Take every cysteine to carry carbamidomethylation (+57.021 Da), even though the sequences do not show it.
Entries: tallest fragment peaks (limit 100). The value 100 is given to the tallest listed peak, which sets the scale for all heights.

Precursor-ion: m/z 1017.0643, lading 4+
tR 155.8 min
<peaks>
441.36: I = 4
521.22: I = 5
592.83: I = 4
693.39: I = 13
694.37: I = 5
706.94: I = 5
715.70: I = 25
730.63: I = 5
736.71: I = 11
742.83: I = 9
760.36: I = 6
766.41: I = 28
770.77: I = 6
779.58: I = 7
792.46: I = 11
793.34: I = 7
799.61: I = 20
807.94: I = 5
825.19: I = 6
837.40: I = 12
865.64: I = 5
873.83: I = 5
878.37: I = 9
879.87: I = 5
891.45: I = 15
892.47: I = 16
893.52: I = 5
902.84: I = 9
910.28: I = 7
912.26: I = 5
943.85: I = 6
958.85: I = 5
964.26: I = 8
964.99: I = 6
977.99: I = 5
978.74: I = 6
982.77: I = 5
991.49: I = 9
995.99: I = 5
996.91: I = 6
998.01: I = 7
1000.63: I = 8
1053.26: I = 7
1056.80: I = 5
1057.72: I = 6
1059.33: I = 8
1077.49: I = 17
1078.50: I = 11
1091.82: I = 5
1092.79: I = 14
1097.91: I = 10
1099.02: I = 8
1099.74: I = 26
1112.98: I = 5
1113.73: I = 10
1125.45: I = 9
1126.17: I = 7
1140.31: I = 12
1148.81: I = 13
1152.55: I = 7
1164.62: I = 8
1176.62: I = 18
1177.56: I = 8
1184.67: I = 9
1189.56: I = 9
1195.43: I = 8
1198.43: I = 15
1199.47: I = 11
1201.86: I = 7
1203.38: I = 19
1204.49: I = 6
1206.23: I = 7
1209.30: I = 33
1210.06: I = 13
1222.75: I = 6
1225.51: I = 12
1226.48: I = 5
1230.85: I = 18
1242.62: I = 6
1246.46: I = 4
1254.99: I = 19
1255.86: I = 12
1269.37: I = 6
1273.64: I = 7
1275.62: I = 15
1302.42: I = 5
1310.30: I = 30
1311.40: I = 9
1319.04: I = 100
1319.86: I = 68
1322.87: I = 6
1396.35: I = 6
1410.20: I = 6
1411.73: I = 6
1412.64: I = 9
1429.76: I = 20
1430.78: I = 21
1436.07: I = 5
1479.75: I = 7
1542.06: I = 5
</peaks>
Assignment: QVNVPTINGVFGILPQHVPTLAVLQPGVVSVVVNDSETK
Probability: 0.90
Molecular formula: C184H302N48O55
Bond coverage: 12 of 38
From protein: ATP synthase subunit delta, mitochondrial (CGI_10004572, K1PQJ9)
Residues: 57-95
Protein's organism: Magallana gigas
Observed mass: 4064.228 Da
Order not shown by the fragments: Q1-V4, P5-H17, V18-A22, P26-G27, S30-V31, N34-K39
Peak assignments: {"y6": 693.39, "y7": 792.46, "y8": 891.45, "y10": 1077.49, "y11": 1176.62, "y12": 1275.62, "y14": 1429.76, "y22^2": 1126.17, "y35^3": 1209.30, "b4": 441.36, "b22^2": 1148.81, "b23^2": 1198.43, "b24^2": 1254.99, "b25^2": 1319.04, "y6 iso1": 694.37, "y7 iso1": 793.34, "y10 iso1": 1078.50, "y11 iso1": 1177.56, "y14 iso1": 1430.78}

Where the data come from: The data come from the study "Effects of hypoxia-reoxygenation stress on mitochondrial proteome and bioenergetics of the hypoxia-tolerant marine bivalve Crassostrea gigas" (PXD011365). The sample was sourced from Magallana gigas. Recorded for this sample: material: gill mitochondria; extract: phosphoprotein-enriched mitochondrial proteins. Digest: trypsin. Precursors were fragmented using CID. Low-resolution MS/MS; allow 0.5 m/z on fragment masses.